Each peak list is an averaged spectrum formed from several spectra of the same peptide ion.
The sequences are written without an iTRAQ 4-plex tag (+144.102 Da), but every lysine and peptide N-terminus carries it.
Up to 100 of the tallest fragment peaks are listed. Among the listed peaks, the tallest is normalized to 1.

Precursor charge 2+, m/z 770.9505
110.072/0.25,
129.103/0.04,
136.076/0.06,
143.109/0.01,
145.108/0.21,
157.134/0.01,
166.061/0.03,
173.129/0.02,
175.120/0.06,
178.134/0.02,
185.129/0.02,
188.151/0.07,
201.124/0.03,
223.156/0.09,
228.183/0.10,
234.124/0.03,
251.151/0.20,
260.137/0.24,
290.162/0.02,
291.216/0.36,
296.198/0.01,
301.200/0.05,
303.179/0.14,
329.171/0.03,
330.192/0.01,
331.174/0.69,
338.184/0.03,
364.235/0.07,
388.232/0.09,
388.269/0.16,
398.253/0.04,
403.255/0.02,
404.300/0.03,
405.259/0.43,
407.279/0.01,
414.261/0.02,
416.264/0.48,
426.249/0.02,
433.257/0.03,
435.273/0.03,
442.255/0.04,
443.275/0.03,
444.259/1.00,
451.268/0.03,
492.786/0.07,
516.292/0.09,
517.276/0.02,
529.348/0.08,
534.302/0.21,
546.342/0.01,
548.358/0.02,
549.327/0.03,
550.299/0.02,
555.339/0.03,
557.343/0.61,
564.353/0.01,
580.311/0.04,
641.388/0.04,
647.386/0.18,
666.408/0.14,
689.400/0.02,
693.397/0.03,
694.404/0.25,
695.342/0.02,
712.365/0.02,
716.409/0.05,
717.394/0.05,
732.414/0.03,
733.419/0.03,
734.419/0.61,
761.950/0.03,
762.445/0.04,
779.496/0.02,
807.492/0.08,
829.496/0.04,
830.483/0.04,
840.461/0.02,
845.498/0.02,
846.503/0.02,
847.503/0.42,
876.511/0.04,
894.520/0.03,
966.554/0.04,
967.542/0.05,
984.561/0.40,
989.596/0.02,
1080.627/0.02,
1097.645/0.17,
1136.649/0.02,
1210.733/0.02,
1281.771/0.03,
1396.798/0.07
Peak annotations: 291.22: y1 +K | 405.26: y2 +N | 534.30: y3 +E | 647.39: y4 +L | 734.42: y5 +S | 847.50: y6 +L | 984.56: y7 +H | 492.79: y7++ | 1097.65: y8 +L | 549.33: y8++ | 1210.73: y9 +I | 1281.77: y10 +A | 641.39: y10++ | 260.14: b1 +D | 331.17: b2 +A | 444.26: b3 +I | 557.34: b4 +L | 694.40: b5 +H | 807.49: b6 +L | 894.52: b7 +S | 1136.65: b9 +LE | 388.23: y2-NH3 | 516.29: y3-H2O | 517.28: y3-NH3 | 716.41: y5-H2O | 717.39: y5-NH3 | 829.50: y6-H2O | 830.48: y6-NH3 | 966.55: y7-H2O | 967.54: y7-NH3 | 1080.63: y8-NH3 | 426.25: b3-H2O | 876.51: b7-H2O | 989.60: b8-H2O | 303.18: a2 | 416.26: a3 | 529.35: a4 | 666.41: a5 | 779.50: a6 | 761.95: precursor-H2O++ | 762.45: precursor-NH3++ | 157.13: int AI-CO | 173.13: int LS-CO | 185.13: int AI | 201.12: int LS | 223.16: int LH-CO | 251.15: int LH | 338.18: int HLS | 364.24: int ILH | 435.27: int AILH | 451.27: int LHLS | 110.07: imm(H) | 145.11: tag ion
Leading candidate: DAILHLSLENK, 0.99
Elemental formula: C63[13C]6H117N17[15N]2O20
Calculated mass: 1539.8864 Da
Explained intensity: 86%
Bond coverage: 10 of 10
From protein: Phosphoethanolamine N-methyltransferase (PMT, Q8IDQ9)
Order not fixed by the main ion series: none

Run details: The sample under study is from Plasmodium falciparum. Frag. method: HCD.